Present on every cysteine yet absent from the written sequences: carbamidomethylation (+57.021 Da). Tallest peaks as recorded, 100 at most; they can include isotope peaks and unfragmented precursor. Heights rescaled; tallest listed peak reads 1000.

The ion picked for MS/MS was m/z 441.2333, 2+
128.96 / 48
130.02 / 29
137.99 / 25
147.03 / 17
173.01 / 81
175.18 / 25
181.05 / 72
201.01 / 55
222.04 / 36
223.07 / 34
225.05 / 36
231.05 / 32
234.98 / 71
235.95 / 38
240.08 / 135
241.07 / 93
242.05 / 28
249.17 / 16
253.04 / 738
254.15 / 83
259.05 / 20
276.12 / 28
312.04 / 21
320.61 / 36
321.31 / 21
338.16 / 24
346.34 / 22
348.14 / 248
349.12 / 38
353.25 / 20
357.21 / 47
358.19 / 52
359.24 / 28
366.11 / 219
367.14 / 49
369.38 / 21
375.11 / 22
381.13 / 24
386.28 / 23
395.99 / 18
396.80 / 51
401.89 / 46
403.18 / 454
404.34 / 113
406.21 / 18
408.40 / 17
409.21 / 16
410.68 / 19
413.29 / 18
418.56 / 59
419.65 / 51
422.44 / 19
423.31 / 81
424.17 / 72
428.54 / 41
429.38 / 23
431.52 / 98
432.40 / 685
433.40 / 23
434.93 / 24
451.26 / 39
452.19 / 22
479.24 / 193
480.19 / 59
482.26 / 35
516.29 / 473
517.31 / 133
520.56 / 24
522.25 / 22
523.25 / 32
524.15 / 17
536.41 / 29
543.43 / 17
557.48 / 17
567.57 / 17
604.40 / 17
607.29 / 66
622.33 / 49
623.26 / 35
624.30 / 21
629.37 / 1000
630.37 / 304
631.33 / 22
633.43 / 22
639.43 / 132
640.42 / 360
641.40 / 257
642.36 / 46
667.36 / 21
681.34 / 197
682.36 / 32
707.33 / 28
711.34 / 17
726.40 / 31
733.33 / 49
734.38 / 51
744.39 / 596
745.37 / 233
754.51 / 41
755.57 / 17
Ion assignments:
  175.18 y1 +R
  403.18 y4 +GNG
  516.29 y5 +L
  629.37 y6 +L
  744.39 y7 +D
  253.04 b2 +HD
  366.11 b3 +L
  479.24 b4 +L
  240.08 b4^2
  707.33 b7 +GNG
  726.40 y7-18
  234.98 b2-18
  348.14 b3-18
  225.05 a2
  338.16 a3
  432.40 precursor-18^2
  367.14 b3 isotope
  404.34 y4 isotope
  480.19 b4 isotope
  517.31 y5 isotope
  630.37 y6 isotope
  745.37 y7 isotope
Best candidate: HDLLGNGR
Certainty: 99%
Modified residues: none | Chemical formula: C36H60N14O12 | Calculated monoisotopic mass: 880.4515 Da | Error: +0.6 ppm | Matched intensity: 62% | Taxon: Thermaerobacillus caldiproteolyticus | Precursor neutral mass: 880.452 Da | Order not shown by the fragments: G5-G7

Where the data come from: The sample material stems from Thermaerobacillus caldiproteolyticus. The sample: strain: 1A02591; material: culture supernatant (secretome); medium: casein medium (0.3% casein, 0.2% yeast extract, artificial seawater, pH 7.5); time: 12 h growth at 55°C; extract: TCA/acetone precipitated proteins, trypsin digest; genome: JAEILW000000000. Digest: trypsin. Note that the data were acquired on LTQ Orbitrap Elite with CID fragmentation. Expect fragment mass errors of up to 0.5 m/z.